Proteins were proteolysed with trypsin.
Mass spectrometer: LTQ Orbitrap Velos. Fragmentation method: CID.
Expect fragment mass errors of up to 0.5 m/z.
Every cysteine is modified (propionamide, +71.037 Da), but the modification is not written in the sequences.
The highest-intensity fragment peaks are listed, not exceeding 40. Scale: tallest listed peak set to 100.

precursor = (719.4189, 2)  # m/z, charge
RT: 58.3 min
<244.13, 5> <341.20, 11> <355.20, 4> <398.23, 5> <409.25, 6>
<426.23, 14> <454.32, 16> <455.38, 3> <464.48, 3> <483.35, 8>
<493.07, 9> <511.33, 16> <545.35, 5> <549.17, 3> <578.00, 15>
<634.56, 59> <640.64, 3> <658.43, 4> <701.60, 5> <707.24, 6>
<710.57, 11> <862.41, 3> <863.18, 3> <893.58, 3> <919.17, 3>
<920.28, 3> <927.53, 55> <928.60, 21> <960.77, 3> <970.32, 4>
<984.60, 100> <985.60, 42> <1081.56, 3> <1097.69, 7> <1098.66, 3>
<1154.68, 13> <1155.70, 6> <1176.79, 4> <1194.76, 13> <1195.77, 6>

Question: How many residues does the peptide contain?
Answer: Length: 15 residues.

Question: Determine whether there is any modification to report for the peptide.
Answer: Negative.

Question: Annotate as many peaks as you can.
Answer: 984.60 -> y10 | 634.56 -> y13 2+ | 927.53 -> y9 | 985.60 -> y10 isotope | 928.60 -> y9 isotope | 454.32 -> b5 | 511.33 -> b6 | 578.00 -> y12 2+ | 426.23 -> a5 | 1194.76 -> b13 | 1154.68 -> y12 | 341.20 -> b4 | 710.57 -> parent-H2O 2+ | 493.07 -> y10 2+ | 483.35 -> a6 | 1097.69 -> y11 | 1155.70 -> y12 isotope | 1195.77 -> b13 isotope | 545.35 -> y5 | 244.13 -> y2 | 658.43 -> y6 | 1176.79 -> b13-H2O | 1098.66 -> y11 isotope | 464.48 -> y9 2+ | 893.58 -> b10 | 1081.56 -> b12 | 455.38 -> b5 isotope

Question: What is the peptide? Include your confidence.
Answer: AVLGIGPGDLSTLPK, near certain, 99%